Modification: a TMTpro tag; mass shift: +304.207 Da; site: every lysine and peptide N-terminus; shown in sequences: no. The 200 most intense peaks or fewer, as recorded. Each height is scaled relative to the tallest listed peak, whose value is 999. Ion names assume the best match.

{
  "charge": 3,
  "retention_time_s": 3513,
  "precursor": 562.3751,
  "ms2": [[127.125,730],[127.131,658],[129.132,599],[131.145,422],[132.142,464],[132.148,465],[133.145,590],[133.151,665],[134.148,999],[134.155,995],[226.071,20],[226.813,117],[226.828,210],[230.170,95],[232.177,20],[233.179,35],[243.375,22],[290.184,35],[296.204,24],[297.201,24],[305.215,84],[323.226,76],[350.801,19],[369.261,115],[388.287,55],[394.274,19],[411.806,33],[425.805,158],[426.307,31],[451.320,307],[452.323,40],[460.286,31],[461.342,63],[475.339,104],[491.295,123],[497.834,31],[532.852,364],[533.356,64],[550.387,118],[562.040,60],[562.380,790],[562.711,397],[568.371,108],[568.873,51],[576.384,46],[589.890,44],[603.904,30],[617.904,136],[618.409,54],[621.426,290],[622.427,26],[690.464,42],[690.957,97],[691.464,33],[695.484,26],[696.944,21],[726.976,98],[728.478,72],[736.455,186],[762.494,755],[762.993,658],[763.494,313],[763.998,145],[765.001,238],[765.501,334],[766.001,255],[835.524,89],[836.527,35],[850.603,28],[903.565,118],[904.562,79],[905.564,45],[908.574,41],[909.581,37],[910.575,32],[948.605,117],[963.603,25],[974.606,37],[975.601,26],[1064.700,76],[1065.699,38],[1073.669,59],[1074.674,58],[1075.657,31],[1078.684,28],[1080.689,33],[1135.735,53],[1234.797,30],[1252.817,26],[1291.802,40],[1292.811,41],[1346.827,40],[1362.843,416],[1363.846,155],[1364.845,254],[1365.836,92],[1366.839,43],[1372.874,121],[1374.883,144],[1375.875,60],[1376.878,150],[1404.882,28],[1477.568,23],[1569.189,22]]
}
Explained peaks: y1 +K 451.320 | y2 +V 550.387 | y3 +A 621.426 | y4 +D 736.455 | y5 +V 835.524 | y6 +L 948.605 | b1++ +K 369.261 | b2 +L 850.603 | b2++ 425.805 | b3++ +V 475.339 | b4 +D 1064.700 | b4++ 532.852 | b5 +A 1135.735 | b5++ 568.371 | b6 +V 1234.797 | b6++ 617.904 | p+++ 562.380 | tag ion 305.215 | tag reporter 127.125 | tag reporter 127.131 | tag reporter 129.132 | tag reporter 131.145 | tag reporter 132.142 | tag reporter 132.148 | tag reporter 133.145 | tag reporter 133.151 | tag reporter 134.148 | tag reporter 134.155 | b2++ isotope 426.307 | y1 isotope 452.323 | b4++ isotope 533.356 | p+++ isotope 562.711 | b5++ isotope 568.873 | b6++ isotope 618.409 | y3 isotope 622.427 | y5 isotope 836.527 | b4 isotope 1065.699
Call: KLVDAVK [0.99]
Mods: only the fixed ones
Formula: C59[13C]21H140N12[15N]6O19
Monoisotopic mass: 1684.1069 Da
Neutral mass: 1684.103 Da

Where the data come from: The sample analysed here came from Bdellovibrio bacteriovorus HD100. The sample: strain: HD100 and K-12 MG1655; material: cell pellet; genotype: wild type; medium: Ca/HEPES buffer. Peptides were generated by digestion with trypsin. The peptides were measured on Orbitrap Fusion Lumos.